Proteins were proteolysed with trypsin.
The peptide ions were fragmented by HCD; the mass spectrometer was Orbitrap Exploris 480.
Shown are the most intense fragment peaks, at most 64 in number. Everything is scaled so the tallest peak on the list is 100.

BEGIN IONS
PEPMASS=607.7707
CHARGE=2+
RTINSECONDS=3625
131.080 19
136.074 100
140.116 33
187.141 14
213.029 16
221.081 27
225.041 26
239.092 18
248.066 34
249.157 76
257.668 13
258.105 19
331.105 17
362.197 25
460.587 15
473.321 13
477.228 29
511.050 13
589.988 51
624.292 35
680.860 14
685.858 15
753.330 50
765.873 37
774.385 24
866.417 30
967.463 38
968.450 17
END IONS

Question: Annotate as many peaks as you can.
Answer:
- b2, 248.07
- b3-H2O, 331.11
- y4, 362.20
- y5, 477.23
- y6, 624.29
- y7, 753.33
- y8, 866.42
- y9, 967.46

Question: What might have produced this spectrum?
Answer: SC(+57.02)TLEFDGASK 99%

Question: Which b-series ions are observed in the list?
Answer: b2.

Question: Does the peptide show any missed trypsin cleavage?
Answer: Zero.

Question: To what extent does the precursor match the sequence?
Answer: Error -1.4 ppm vs. calculated m/z 607.7715.

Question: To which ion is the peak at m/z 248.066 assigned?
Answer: The ion at m/z 248.066 is b2, corresponding to the first 2 residues (SC), charge 1+.